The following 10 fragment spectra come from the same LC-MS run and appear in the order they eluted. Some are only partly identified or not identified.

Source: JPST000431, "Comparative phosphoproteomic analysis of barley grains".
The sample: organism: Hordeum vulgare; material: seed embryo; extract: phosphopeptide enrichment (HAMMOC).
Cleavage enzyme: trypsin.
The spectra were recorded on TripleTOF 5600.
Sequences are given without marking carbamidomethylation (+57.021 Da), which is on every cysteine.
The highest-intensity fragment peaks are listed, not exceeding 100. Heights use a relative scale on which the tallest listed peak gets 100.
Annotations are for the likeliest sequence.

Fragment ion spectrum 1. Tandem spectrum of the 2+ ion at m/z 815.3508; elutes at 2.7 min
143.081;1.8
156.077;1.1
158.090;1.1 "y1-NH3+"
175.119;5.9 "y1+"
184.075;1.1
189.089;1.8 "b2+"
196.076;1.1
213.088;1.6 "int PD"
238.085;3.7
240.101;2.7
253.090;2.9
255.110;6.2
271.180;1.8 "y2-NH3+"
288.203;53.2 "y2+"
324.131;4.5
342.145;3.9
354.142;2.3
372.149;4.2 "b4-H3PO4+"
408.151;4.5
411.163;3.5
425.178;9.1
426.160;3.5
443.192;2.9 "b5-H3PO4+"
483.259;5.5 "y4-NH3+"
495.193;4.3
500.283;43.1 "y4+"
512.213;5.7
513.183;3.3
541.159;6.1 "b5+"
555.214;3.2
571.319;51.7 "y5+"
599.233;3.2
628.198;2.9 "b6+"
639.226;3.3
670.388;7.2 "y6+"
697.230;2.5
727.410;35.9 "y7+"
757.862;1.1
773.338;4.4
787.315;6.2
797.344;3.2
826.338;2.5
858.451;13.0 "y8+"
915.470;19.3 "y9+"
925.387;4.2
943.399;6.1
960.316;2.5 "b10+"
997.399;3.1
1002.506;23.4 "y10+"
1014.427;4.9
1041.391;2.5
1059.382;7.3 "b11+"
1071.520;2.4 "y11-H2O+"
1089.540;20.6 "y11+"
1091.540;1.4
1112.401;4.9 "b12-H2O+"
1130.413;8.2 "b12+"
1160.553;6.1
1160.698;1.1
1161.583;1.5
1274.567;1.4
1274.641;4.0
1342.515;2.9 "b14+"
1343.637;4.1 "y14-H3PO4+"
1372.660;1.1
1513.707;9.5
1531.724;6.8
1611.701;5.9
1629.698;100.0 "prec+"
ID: TSS(ph)NASSGMGVAPDIR
Assignment confidence: 0.95
Calculated mass: 1628.6866 Da
Bond coverage: 11 of 15
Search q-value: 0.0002
Precursor neutral mass: 1628.687 Da

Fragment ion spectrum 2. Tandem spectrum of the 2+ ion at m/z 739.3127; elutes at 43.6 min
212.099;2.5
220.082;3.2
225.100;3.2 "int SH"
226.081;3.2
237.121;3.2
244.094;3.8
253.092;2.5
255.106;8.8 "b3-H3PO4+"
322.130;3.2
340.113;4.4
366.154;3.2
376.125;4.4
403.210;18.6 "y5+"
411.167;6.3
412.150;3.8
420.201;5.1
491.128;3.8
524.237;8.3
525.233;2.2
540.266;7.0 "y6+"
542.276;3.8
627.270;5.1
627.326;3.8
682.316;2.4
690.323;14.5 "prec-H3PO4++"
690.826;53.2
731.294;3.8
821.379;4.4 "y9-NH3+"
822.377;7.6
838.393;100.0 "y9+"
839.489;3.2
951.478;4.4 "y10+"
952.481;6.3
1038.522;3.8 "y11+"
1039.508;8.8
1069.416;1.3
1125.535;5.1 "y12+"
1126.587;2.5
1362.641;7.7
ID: ANS(ph)SSLPNSHGGGGR
Assignment confidence: 0.85
Other candidates: ANSS(ph)SLPNSHGGGGR (prob. 0.05)
The peaks do not settle the modification site.
Calculated mass: 1476.6107 Da
Bond coverage: 6 of 14
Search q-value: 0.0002
Precursor neutral mass: 1476.611 Da

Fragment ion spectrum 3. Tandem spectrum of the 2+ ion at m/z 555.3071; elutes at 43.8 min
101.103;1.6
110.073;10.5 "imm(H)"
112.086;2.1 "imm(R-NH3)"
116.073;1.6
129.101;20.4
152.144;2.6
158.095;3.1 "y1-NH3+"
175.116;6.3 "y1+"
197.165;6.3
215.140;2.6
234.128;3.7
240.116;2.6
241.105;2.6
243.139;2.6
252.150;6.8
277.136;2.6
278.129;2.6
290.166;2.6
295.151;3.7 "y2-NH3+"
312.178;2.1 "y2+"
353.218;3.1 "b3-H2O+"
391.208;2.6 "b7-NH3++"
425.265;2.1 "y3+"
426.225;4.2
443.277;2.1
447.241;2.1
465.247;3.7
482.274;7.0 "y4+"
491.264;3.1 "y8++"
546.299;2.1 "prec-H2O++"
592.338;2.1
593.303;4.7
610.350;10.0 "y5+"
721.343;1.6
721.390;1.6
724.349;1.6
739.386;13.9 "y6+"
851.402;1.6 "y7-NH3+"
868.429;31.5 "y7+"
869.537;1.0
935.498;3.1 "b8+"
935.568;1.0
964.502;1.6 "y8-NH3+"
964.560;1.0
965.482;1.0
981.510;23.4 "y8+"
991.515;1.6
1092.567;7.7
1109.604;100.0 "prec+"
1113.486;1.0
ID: KLEEQGLHR
Assignment confidence: 0.99
Calculated mass: 1108.5989 Da
Bond coverage: 8 of 8
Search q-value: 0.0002
Precursor neutral mass: 1108.600 Da

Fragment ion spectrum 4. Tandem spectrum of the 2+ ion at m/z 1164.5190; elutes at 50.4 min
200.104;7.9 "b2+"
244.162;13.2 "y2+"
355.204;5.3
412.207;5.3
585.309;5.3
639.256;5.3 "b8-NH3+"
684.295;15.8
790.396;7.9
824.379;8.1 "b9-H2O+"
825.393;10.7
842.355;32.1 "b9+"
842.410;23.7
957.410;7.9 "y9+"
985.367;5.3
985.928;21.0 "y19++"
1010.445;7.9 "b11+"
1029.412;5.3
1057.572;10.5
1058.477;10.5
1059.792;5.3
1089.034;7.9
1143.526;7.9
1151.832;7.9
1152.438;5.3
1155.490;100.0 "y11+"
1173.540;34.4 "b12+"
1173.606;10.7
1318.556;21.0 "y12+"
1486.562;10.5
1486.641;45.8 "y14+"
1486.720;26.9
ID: AQASPSGGWPAYPTSPAAY(ph)GSPK
Assignment confidence: 0.40
Other candidates: AQASPSGGWPAYPTS(ph)PAAYGSPK (prob. 0.25); AQASPSGGWPAYPTSPAAYGS(ph)PK (prob. 0.20)
The peaks do not settle the modification site.
Precursor neutral mass: 2327.023 Da

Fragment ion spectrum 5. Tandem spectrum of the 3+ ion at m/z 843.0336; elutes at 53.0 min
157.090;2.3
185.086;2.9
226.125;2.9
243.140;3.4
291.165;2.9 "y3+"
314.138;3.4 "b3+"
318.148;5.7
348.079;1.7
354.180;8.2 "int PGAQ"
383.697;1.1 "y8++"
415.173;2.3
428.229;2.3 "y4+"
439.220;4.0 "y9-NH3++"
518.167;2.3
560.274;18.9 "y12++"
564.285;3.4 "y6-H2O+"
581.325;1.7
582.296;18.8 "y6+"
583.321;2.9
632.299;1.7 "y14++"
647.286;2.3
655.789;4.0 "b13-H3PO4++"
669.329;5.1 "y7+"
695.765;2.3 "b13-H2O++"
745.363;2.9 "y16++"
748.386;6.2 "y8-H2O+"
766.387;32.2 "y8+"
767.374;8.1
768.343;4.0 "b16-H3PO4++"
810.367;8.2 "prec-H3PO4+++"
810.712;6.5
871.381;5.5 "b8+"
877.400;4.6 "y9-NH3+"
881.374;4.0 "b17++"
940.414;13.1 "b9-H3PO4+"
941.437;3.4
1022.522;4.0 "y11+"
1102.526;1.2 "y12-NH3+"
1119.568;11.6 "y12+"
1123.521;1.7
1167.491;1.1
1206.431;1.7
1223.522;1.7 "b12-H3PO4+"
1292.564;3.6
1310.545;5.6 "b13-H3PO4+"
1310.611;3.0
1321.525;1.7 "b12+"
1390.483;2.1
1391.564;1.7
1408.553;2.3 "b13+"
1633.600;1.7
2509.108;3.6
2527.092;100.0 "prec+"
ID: SPETGRENS(ph)PEGSPGAQPSPGHSGK
Assignment confidence: 0.80
Other candidates: SPET(ph)GRENSPEGSPGAQPSPGHSGK (prob. 0.10); S(ph)PETGRENSPEGSPGAQPSPGHSGK (prob. 0.05)
The peaks do not settle the modification site.
Precursor neutral mass: 2526.079 Da

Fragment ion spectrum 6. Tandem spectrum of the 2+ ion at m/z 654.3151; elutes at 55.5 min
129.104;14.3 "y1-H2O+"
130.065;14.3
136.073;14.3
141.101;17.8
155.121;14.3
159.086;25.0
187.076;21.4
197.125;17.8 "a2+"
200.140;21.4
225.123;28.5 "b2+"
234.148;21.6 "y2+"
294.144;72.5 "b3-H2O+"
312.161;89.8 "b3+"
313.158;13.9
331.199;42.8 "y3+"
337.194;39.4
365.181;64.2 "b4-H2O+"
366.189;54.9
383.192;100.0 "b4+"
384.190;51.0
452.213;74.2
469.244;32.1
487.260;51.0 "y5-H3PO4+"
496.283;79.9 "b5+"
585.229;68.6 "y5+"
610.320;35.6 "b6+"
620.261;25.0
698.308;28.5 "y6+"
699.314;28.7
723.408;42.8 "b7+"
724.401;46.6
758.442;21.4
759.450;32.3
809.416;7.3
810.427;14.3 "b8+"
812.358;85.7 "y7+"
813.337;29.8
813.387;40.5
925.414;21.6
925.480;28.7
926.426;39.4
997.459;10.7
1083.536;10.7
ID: (pyro)-QISALNISS(ph)PSK
Assignment confidence: 0.90
Other candidates: (pyro)-QISALNIS(ph)SPSK (prob. 0.05)
The peaks do not settle the modification site.
Calculated mass: 1306.6170 Da
Bond coverage: 9 of 11
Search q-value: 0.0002
Precursor neutral mass: 1306.616 Da

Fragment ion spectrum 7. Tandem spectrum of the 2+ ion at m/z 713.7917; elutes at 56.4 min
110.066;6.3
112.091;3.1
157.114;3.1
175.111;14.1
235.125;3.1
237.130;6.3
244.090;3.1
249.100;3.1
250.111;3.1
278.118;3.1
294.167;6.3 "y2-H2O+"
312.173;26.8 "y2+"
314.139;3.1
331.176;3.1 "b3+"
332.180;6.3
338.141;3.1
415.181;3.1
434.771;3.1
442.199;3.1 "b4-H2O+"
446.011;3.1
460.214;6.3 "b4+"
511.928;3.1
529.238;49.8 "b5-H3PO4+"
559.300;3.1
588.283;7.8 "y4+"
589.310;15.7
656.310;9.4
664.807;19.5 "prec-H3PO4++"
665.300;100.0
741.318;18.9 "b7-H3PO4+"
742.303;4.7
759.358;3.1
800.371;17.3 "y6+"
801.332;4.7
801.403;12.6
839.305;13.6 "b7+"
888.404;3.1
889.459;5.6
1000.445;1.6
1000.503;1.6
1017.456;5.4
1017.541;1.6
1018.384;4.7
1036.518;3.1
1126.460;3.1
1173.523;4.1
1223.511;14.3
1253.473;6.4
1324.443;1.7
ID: SSRES(ph)PDFEHR
Assignment confidence: 0.99
Calculated mass: 1425.5674 Da
Bond coverage: 5 of 10
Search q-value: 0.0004
Precursor neutral mass: 1425.569 Da

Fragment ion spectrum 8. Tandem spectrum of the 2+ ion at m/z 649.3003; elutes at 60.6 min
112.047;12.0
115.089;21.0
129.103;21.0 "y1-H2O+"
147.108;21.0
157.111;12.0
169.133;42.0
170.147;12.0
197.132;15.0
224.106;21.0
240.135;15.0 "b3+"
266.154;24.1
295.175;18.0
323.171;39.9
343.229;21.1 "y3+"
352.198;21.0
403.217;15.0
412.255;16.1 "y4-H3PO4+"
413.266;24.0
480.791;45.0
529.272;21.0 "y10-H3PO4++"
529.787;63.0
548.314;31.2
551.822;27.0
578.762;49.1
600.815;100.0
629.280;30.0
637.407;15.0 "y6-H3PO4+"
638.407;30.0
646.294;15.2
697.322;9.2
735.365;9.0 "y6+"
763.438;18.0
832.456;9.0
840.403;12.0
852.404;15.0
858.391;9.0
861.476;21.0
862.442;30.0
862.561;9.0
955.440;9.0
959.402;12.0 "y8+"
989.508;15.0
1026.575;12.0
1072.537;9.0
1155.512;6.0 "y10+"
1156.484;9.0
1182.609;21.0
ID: AAPVGS(ph)PKS(ph)PVK
Assignment confidence: 0.90
Calculated mass: 1296.5880 Da
Bond coverage: 5 of 11
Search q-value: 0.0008
Precursor neutral mass: 1296.586 Da

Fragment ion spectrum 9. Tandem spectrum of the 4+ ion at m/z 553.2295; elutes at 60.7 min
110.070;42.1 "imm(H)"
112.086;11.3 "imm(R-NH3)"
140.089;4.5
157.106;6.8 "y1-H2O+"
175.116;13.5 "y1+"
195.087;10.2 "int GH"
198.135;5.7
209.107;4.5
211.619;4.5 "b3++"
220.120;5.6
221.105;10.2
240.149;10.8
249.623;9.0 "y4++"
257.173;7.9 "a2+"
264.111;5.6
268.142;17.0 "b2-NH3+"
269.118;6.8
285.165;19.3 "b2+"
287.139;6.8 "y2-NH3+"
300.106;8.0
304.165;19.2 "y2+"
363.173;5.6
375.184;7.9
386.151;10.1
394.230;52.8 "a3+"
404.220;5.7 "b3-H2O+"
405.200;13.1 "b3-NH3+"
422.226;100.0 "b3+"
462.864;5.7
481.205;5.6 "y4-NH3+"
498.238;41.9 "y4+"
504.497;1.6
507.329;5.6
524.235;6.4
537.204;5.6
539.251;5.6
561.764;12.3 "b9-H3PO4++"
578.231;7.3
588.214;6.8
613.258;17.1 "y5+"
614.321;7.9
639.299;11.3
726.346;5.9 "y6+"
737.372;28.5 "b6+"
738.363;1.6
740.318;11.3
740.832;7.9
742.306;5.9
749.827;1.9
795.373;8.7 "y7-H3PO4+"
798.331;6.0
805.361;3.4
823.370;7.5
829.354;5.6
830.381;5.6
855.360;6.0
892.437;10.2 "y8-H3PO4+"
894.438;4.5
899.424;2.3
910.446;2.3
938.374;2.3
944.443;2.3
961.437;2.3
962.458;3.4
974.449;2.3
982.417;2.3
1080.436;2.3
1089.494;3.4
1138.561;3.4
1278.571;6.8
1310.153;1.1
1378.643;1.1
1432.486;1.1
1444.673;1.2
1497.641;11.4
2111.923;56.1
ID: RQHISDCRS(ph)PS(ph)LDGHER
Assignment confidence: 0.95
Calculated mass: 2208.8885 Da
Bond coverage: 8 of 16
Precursor neutral mass: 2208.889 Da

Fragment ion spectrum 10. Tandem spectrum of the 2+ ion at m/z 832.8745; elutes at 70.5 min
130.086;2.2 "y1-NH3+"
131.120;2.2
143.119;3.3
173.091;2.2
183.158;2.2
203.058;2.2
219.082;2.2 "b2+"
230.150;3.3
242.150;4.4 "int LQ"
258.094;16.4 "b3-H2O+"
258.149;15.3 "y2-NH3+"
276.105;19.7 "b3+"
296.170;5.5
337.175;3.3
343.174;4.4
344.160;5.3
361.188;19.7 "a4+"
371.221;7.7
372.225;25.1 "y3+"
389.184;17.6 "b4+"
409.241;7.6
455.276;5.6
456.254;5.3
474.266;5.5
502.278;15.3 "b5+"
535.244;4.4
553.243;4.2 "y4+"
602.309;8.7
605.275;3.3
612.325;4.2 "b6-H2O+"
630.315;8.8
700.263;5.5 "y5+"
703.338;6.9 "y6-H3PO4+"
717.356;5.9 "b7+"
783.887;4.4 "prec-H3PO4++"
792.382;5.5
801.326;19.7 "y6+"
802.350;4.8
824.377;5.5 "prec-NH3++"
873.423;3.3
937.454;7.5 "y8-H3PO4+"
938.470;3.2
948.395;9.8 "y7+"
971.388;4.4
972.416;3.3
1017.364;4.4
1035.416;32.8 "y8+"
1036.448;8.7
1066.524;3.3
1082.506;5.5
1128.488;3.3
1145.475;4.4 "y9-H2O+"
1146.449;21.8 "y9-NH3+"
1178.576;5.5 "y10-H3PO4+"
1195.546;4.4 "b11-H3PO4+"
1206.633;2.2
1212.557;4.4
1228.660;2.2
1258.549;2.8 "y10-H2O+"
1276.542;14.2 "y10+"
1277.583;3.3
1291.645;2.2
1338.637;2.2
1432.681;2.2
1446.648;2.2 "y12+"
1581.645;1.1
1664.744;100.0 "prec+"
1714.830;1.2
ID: MSGLLQSFTM(ox)T(ph)PQK
Assignment confidence: 0.98
Calculated mass: 1663.7351 Da
Bond coverage: 10 of 13
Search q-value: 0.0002
Precursor neutral mass: 1663.734 Da